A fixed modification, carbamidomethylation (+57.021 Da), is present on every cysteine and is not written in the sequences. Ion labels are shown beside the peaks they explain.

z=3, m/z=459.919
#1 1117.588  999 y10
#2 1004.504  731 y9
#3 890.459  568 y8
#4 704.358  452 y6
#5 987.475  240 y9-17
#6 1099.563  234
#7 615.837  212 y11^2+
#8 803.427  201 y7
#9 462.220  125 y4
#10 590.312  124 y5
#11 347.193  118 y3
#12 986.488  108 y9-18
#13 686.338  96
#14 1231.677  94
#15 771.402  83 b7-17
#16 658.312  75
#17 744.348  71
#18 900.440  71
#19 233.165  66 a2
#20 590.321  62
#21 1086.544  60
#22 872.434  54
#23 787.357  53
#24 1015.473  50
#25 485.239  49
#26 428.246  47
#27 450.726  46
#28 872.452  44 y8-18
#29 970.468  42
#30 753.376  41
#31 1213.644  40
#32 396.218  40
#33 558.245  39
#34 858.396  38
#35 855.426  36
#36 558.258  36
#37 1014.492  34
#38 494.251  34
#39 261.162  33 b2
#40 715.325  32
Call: FLLNSVNKDEAK
Match confidence: 99%
Chemical formula: C61H100N16O20; Theoretical neutral mass: 1376.7300 Da; Share of listed intensity explained: 74%

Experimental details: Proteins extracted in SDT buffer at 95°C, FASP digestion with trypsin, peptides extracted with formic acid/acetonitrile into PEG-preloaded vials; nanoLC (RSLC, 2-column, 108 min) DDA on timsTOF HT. Cleaved with trypsin. The spectra were recorded on timsTOF HT.